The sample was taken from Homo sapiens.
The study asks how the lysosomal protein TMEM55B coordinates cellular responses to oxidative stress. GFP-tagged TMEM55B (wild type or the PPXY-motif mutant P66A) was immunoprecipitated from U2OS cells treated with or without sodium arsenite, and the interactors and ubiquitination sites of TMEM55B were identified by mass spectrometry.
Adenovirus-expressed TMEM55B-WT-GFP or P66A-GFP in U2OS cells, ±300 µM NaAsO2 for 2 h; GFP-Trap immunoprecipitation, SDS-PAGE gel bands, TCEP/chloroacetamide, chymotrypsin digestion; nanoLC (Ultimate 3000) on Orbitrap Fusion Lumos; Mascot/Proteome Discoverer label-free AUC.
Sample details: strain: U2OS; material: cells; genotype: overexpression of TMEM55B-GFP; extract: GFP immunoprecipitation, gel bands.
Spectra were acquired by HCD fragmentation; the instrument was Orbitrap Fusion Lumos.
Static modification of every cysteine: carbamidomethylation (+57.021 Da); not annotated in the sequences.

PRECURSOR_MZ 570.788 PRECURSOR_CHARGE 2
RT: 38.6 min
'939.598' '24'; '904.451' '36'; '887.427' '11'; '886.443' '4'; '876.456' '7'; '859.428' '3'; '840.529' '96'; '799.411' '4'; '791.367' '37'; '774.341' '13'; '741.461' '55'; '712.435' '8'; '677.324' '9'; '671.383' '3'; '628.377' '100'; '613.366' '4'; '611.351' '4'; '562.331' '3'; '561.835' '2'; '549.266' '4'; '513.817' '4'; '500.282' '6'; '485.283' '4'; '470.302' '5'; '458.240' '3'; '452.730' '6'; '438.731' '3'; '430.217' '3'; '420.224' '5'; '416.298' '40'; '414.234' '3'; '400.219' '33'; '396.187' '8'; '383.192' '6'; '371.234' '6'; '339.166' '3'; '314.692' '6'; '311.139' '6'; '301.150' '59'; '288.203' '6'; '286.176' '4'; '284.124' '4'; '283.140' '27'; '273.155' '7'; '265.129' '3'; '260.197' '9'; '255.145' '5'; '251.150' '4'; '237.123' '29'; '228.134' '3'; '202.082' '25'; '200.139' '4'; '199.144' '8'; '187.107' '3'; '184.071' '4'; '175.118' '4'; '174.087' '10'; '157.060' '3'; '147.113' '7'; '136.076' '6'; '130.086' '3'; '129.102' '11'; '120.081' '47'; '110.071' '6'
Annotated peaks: 237.123 (y2), 420.224 (b3), 549.266 (b4), 677.324 (b5), 339.166 (b5++), 791.367 (b6), 396.187 (b6++), 904.451 (b7), 452.730 (b7++), 774.341 (b6-NH3), 886.443 (b7-H2O), 887.427 (b7-NH3), 876.456 (a7), 120.081 (immonium F), 136.076 (immonium Y)
Sequence: KYQEQNIFA, 99%
Modifications: none; Chemical formula: C52H77N13O16; Share of listed intensity explained: 26%; Bond coverage: 5 of 8; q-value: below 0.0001; Protein: Pleckstrin homology domain-containing family M member 1 (PLEKHM1, Q9Y4G2); Residues: 1048-1056; Order not fixed by the main ion series: K1-Q3, F8-A9